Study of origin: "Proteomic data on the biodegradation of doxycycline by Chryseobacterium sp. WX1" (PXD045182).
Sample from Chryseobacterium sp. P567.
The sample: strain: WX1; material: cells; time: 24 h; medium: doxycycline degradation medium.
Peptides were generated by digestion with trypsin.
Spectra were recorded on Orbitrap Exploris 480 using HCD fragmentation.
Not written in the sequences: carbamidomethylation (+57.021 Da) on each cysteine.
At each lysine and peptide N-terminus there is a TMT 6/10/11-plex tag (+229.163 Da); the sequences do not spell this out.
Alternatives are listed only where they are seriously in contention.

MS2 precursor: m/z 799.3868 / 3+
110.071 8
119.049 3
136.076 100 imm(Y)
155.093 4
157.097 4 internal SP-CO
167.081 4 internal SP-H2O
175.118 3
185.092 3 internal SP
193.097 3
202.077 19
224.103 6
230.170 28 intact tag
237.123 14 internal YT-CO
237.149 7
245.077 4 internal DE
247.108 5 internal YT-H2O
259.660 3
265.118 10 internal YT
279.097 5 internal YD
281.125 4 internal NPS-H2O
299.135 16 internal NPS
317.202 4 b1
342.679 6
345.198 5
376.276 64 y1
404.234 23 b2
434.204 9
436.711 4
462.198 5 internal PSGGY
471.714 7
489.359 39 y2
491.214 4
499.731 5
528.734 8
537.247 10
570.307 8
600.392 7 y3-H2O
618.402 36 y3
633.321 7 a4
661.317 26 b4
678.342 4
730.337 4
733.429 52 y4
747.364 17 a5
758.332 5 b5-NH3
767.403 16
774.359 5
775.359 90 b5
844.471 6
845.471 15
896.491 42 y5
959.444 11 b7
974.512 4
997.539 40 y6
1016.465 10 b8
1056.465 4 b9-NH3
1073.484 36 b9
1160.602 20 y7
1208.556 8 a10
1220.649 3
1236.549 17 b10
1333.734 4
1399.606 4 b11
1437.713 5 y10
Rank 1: SSPCNPSGGYYTYDELK
Conf.: 99%
Close rivals: nothing close
Mods: only the fixed ones
Precursor mass error: -0.9 ppm
Matched intensity: 81%
Neutral mass: 2395.139 Da
Order not fixed by the main ion series: P3-C4, P6-S7